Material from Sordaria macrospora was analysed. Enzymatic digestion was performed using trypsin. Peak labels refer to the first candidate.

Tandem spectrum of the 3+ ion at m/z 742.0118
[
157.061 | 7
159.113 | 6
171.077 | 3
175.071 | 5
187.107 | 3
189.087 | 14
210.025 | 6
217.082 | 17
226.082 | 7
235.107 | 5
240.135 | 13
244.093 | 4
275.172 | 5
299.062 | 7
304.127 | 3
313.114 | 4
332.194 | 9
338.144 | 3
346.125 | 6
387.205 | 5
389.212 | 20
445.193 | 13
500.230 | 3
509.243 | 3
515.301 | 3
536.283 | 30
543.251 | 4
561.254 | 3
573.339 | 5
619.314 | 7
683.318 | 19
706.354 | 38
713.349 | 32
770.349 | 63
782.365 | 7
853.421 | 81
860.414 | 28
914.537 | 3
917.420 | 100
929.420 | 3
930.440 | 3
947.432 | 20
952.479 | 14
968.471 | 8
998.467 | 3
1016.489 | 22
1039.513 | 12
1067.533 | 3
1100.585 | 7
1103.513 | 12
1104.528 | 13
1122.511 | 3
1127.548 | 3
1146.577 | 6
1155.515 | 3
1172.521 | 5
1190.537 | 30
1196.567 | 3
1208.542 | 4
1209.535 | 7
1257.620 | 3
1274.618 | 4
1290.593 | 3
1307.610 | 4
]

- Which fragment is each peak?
  y3 +GAK at 275.172, y4 +G at 332.194, y5 +G at 389.212, y6 +F at 536.283, y7 +M[Oxidation] at 683.318, y8 +S at 770.349, y9 +F at 917.420, y10 +V at 1016.489, y11 +S at 1103.513, y12 +S at 1190.537, b2 +SE at 217.082, b3 +E at 346.125, b7 at 713.349, b8 +F at 860.414, b11 2+ +SSS at 561.254, b12 +S at 1208.542, b13 +V at 1307.610, y8-CH4SO at 706.354, y9-CH4SO at 853.421, y10-H2O at 998.467, y10-NH3 2+ at 500.230, y11-CH4SO at 1039.513, y11-H2O 2+ at 543.251, b13-NH3 at 1290.593, a2 at 189.087, int(SS-H2O) at 157.061, int(SV-CO) at 159.113, int(SS) at 175.071, int(SV) at 187.107, int(FS) at 235.107, int(PAA) at 240.135, int(PAAF) at 387.205

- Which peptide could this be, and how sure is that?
  SEEKPAAFSSSSVFSM[Oxidation]FGGGAK
ID confidence: high